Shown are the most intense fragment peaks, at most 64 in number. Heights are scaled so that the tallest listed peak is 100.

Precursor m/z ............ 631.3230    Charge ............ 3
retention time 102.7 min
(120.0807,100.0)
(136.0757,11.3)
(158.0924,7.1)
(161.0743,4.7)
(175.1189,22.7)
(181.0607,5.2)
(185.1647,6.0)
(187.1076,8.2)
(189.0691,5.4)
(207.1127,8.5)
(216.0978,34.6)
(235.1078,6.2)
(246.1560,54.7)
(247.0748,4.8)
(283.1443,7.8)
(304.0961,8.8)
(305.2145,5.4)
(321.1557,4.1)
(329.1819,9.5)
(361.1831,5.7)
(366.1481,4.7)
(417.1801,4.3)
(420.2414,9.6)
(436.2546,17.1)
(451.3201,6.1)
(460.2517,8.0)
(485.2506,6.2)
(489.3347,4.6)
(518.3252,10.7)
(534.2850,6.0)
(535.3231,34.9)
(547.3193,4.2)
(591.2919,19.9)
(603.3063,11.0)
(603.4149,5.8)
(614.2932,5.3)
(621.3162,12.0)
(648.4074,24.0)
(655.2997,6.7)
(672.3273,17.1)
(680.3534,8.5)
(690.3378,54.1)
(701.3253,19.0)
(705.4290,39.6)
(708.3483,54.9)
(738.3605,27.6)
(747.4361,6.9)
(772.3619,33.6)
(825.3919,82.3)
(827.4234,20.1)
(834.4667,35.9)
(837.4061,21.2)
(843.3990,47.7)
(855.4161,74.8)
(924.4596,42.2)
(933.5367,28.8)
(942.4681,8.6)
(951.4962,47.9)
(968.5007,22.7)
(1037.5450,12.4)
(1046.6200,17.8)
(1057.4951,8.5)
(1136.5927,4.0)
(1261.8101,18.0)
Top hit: [TMTpro]-DNSSFLVSFMVDAR
ID confidence: confident, 99%
Modifications: a TMTpro tag on the N-terminus
Calculated mass: 1890.9470 Da
Intensity explained: 56%
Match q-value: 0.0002
Protein: Ankyrin 2 (Ank2, F1M9N9)
Position in protein: 955-968
Measured neutral mass: 1890.947 Da
Labelled peaks: {"y1 +R": 175.1189, "y2 +A": 246.1560, "y3 +D": 361.1831, "y4 +V": 460.2517, "y5 +M": 591.2919, "y6 +F": 738.3605, "y7 +S": 825.3919, "y8 +V": 924.4596, "y9 +L": 1037.5450, "b1 +[TMTpro]-D": 420.2414, "b2 +N": 534.2850, "b3 +S": 621.3162, "b4 +S": 708.3483, "b5 +F": 855.4161, "b6 +L": 968.5007, "y1-NH3": 158.0924, "b3-H2O": 603.3063, "b4-H2O": 690.3378, "b5-H2O": 837.4061, "b8-H2O": 1136.5927, "a4": 680.3534, "a5": 827.4234, "VS internal": 187.1076, "SF-CO internal": 207.1127, "SF internal": 235.1078, "SFM internal": 366.1481, "MVDA internal": 417.1801, "immonium F": 120.0807, "intact tag": 305.2145}

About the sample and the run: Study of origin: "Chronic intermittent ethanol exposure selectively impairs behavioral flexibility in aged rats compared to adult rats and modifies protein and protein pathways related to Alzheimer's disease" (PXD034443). The material is from Rattus norvegicus. Conditions of this sample: material: hippocampus; time: young adult (8 weeks old at start); tmt mix: ethanol gavage and water gavage rats; fraction: 7. Cleaved with trypsin. Mass spectrometer: Q Exactive HF.